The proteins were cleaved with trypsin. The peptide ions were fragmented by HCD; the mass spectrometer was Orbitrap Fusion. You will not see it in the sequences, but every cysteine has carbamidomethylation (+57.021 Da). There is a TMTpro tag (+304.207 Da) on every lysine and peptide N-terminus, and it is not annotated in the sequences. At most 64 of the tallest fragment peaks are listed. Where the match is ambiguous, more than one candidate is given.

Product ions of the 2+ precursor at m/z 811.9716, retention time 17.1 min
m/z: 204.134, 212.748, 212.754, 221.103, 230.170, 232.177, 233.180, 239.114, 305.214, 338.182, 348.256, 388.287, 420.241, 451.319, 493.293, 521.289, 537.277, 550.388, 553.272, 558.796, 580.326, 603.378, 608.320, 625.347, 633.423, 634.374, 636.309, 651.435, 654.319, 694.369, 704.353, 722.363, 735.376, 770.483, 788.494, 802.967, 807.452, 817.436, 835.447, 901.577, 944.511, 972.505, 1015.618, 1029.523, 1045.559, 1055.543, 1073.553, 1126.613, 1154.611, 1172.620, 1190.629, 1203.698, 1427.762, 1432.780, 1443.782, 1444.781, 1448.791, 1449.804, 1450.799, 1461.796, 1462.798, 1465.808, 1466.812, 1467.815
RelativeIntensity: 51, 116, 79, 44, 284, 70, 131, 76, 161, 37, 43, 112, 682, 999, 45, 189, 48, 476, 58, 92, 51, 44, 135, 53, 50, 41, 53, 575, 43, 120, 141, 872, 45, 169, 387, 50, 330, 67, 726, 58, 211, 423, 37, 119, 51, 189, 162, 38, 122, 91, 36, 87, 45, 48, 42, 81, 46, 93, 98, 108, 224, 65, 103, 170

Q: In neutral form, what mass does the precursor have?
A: 1621.929 Da, calculated as (m/z − 1.00728) × 2.

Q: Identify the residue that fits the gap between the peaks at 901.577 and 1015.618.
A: Gap of 114.041 observed, consistent with residue mass 114.043 for asparagine (N).

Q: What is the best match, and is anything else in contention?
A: DTSNLHTVK - confident

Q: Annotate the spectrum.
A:
internal-HT-H2O: 221.10
internal-HT: 239.11
whole tag: 305.21
internal-HTV: 338.18
b1: 420.24
y1: 451.32
a2: 493.29
b2: 521.29
b7^2: 537.28
y2: 550.39
a3: 580.33
b3: 608.32
y3-H2O: 633.42
y3: 651.44
a4: 694.37
b4-H2O: 704.35
b4: 722.36
y4-H2O: 770.48
y4: 788.49
precursor-H2O^2: 802.97
a5: 807.45
b5-H2O: 817.44
b5: 835.45
y5: 901.58
a6: 944.51
b6: 972.51
y6: 1015.62
a7: 1045.56
b7-H2O: 1055.54
b7: 1073.55
b8-H2O: 1154.61
b8: 1172.62
y8: 1203.70

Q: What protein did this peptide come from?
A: Neurexin-1 (Nrxn1, Q63372), residues 1019 to 1027; number of other genes with the same peptide: 1.